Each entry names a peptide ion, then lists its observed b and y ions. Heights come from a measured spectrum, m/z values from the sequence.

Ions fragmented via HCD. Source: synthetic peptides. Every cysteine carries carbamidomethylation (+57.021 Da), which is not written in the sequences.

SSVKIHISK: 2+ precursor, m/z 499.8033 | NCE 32
1) 147.113 ... 100 = y1
2) 234.145 ... 94 = y2
3) 652.378 ... 55 = b6
4) 597.372 ... 52 = y5
5) 725.467 ... 51 = y6
6) 484.288 ... 39 = y4
7) 765.462 ... 30 = b7
8) 175.071 ... 27 = b2
9) 412.771 ... 26 = y7^2
10) 347.229 ... 25 = y3
11) 456.287 ... 23 = y8^2
12) 515.319 ... 21 = b5
13) 326.692 ... 16 = b6^2
14) 363.237 ... 15 = y6^2
15) 426.751 ... 15 = b8^2
16) 824.535 ... 11 = y7
17) 383.235 ... 6 = b7^2
18) 402.235 ... 3 = b4

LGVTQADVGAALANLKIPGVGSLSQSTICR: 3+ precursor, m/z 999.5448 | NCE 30
1) 1361.684 ... 100 = y13
2) 681.346 ... 35 = y13^2
3) 1107.107 ... 33 = y22^2
4) 1249.673 ... 33 = y25^2
5) 1214.155 ... 26 = y24^2
6) 1108.542 ... 24 = y10
7) 1474.768 ... 14 = y14
8) 270.181 ... 14 = b3
9) 371.229 ... 14 = b4
10) 1156.641 ... 13 = y23^2
11) 1313.703 ... 12 = y26^2
12) 1364.227 ... 11 = y27^2
13) 915.499 ... 11 = y17^2
14) 851.404 ... 11 = y7
15) 175.119 ... 10 = y1
16) 171.113 ... 9 = b2
17) 1078.596 ... 9 = y21^2
18) 570.325 ... 8 = b6
19) 951.017 ... 8 = y18^2
20) 685.352 ... 8 = b7
21) 499.287 ... 8 = b5
22) 784.420 ... 8 = b8
23) 1264.631 ... 7 = y12
24) 818.475 ... 7 = b17^2
25) 1007.559 ... 6 = y19^2
26) 1394.764 ... 6 = b15
27) 737.888 ... 6 = y14^2
28) 1043.078 ... 6 = y20^2
29) 983.516 ... 6 = b11
30) 1051.520 ... 5 = y9
31) 636.313 ... 4 = y5
32) 964.488 ... 4 = y8
33) 801.935 ... 4 = y15^2
34) 764.372 ... 4 = y6

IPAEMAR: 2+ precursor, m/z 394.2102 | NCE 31
1) 577.276 ... 100 = y5
2) 337.668 ... 76 = y6^2
3) 674.329 ... 57 = y6
4) 506.239 ... 49 = y4
5) 377.197 ... 20 = y3
6) 175.119 ... 13 = y1
7) 211.144 ... 4 = b2
8) 246.156 ... 3 = y2

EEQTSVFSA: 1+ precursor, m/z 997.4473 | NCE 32
1) 387.151 ... 100 = b3
2) 259.092 ... 57 = b2
3) 488.199 ... 35 = b4
4) 324.155 ... 25 = y3
5) 575.231 ... 21 = b5
6) 674.299 ... 14 = b6
7) 177.087 ... 9 = y2

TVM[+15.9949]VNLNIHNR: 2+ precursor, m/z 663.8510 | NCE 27
1) 563.793 ... 100 = y9^2
2) 880.475 ... 56 = y7
3) 979.543 ... 47 = y8
4) 348.159 ... 36 = b3
5) 653.348 ... 34 = y5
6) 201.123 ... 29 = b2
7) 426.221 ... 29 = y3
8) 1126.579 ... 26 = y9
9) 766.432 ... 26 = y6
10) 289.162 ... 19 = y2
11) 175.119 ... 17 = y1
12) 1038.540 ... 16 = b9
13) 561.270 ... 12 = b5
14) 539.305 ... 11 = y4